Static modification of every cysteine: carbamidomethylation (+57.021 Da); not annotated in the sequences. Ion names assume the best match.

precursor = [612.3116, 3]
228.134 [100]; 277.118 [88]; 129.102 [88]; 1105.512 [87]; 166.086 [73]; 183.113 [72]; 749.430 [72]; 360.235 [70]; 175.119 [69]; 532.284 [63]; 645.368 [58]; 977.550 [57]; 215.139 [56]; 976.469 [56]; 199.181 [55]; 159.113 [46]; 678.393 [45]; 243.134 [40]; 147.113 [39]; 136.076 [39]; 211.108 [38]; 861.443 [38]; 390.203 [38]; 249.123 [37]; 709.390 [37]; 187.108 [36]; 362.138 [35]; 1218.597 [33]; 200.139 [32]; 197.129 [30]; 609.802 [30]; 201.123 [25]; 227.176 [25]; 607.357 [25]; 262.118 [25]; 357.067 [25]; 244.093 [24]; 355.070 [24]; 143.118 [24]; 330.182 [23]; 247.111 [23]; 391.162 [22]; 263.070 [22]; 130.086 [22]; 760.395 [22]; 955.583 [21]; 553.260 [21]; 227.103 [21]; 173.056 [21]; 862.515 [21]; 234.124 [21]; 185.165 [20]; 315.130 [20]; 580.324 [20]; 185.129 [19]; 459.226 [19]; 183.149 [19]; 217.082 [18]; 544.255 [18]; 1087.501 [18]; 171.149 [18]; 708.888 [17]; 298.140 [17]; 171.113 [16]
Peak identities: 175.119 y1, 360.235 y3, 532.284 y5, 645.368 y6, 760.395 y7, 861.443 y8, 976.469 y9, 1105.512 y10, 553.260 y10++, 1218.597 y11, 609.802 y11++, 228.134 b2, 1087.501 y10-H2O, 544.255 y10-H2O++, 211.108 b2-NH3, 200.139 a2, 390.203 internal-FEL, 391.162 internal-NFE
Potential peptides:
#1 LNFELIEDTDLGDGKR (firm, 99%)
Chemical formula: C79H127N21O29
Calculated monoisotopic mass: 1833.9109 Da
Precursor error: +1.2 ppm
Intensity explained: 35%
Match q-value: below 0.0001
From protein: VOC domain-containing protein (VSAL_I1404, B6EKR6)
Location: 30-45
Protein's organism: Aliivibrio salmonicida
Precursor neutral mass: 1833.913 Da
Stretches of unproven order: L1-N2, F3-L5, G12-D13, G14-K15

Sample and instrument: Biological source: Aliivibrio salmonicida LFI1238. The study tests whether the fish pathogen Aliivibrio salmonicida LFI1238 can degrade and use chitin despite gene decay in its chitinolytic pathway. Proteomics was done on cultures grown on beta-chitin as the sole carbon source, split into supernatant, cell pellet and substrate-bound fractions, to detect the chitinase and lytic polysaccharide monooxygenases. Sample details: strain: LFI1238; medium: minimal medium with 1% beta-chitin as sole carbon source; time: mid-exponential phase. Digestion of the proteins employed trypsin. Setup: Q Exactive, HCD.